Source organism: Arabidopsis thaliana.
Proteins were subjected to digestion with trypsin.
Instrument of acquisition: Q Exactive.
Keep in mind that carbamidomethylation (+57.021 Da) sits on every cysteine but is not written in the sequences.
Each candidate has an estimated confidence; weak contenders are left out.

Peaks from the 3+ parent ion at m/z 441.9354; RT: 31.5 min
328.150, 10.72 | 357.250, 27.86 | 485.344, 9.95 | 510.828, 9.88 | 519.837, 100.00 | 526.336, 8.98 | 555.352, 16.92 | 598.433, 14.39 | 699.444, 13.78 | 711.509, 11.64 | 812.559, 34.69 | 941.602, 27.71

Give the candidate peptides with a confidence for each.
VDAPETLLKPIK
Chance of being right: 99%
Not ruled out: nothing close

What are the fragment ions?
328.15	int(PET)
357.25	y(3)
485.34	y(4)
510.83	y(9)-H2O²⁺
519.84	y(9)²⁺
555.35	y(10)²⁺
598.43	y(5)
711.51	y(6)
812.56	y(7)
941.60	y(8)

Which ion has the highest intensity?
At m/z 519.837 the ion is y(9)²⁺, which denotes the last 9 residues (PETLLKPIK), charge 2+.

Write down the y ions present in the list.
y3, y4, y5, y6, y7, y8, y9 and y10.

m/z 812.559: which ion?
The peak at m/z 812.559 comes from y(7), that is, the last 7 residues (TLLKPIK), charge 1+.